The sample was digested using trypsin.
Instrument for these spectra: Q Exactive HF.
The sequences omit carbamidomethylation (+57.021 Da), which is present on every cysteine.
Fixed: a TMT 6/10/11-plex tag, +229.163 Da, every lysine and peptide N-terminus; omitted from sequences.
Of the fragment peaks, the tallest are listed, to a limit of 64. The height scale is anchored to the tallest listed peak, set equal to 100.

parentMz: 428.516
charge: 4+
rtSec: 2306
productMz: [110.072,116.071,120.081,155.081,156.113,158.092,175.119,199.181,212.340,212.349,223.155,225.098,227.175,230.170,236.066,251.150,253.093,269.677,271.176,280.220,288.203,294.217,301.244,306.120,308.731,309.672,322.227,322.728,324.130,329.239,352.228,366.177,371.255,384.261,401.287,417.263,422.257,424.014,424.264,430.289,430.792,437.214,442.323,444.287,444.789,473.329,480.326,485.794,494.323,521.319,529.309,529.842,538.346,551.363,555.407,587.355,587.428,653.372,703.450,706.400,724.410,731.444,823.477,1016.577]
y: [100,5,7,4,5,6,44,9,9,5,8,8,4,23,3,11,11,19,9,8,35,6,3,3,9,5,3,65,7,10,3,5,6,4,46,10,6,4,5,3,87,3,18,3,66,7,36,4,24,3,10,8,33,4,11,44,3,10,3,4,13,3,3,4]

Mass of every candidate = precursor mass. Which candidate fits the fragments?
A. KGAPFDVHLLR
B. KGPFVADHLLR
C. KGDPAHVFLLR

Which one? B, KGPFVADHLLR. b and y ion matches: 9 for A, 16 for B and 6 for C.

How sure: secure, 99%
Annotated peaks:
110.072 → Imm-H
444.789 → b4²⁺
322.728 → b2²⁺
401.287 → y3
175.119 → y1
587.355 → b7²⁺
288.203 → y2
538.346 → y4
494.323 → b5²⁺
230.170 → whole tag
269.677 → y4²⁺
724.410 → y6
251.150 → internal HL
253.093 → internal DH
653.372 → y5
271.176 → y2-NH3
199.181 → internal LL-CO
225.098 → internal DH-CO
529.842 → b6²⁺
223.155 → internal HL-CO
324.130 → internal ADH
120.081 → Imm-F
158.092 → y1-NH3
371.255 → b3²⁺
294.217 → b1²⁺
424.264 → prec-NH3⁴⁺
366.177 → internal DHL
227.175 → internal LL
706.400 → y6-H2O
155.081 → internal GP
384.261 → y3-NH3
424.014 → prec-H2O⁴⁺
521.319 → y4-NH3
823.477 → y7
437.214 → internal ADHL
587.428 → b1